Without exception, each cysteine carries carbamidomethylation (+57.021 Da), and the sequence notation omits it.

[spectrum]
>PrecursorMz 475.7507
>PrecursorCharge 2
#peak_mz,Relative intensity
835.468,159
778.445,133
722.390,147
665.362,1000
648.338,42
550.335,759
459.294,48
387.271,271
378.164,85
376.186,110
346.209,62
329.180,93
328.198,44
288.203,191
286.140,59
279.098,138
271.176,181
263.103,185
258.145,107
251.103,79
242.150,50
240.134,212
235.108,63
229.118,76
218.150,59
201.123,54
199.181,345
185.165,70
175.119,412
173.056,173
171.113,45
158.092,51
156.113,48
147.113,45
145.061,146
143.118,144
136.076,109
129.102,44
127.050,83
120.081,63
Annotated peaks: {"y1 +R": 175.119, "y2 +I": 288.203, "y3 +V": 387.271, "y4 +Y": 550.335, "y5 +D": 665.362, "y6 +L": 778.445, "y7 +G": 835.468, "b2 +N[Deamidated]G": 173.056, "b3 +L": 286.140, "y1-NH3": 158.092, "y2-NH3": 271.176, "y5-NH3": 648.338, "a2": 145.061, "a3": 258.145, "internal GL-CO": 143.118, "internal GL": 171.113, "internal LD-CO": 201.123, "internal LD": 229.118, "internal DY-CO": 251.103, "internal DY": 279.098, "internal DYV": 378.164, "imm. Y": 136.076}
Sequence: N[Deamidated]GLDYVIR [very strong]
Monoisotopic mass: 949.4869 Da; Backbone bonds with an ion: 7 of 7; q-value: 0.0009; Precursor neutral mass: 949.487 Da; Order taken from the database: none

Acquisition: The study covers Spodoptera frugiperda and Trichoplusia ni. Sample details: strain: Sf21; material: cells; extract: tryptic peptides, high pH reversed-phase prefractionated; method: MaxQuant Andromeda peak list, HCD FTMS. Enzyme used for proteolysis: trypsin. Fragment m/z values are singly charged equivalents where a charge could be assigned, and as recorded otherwise.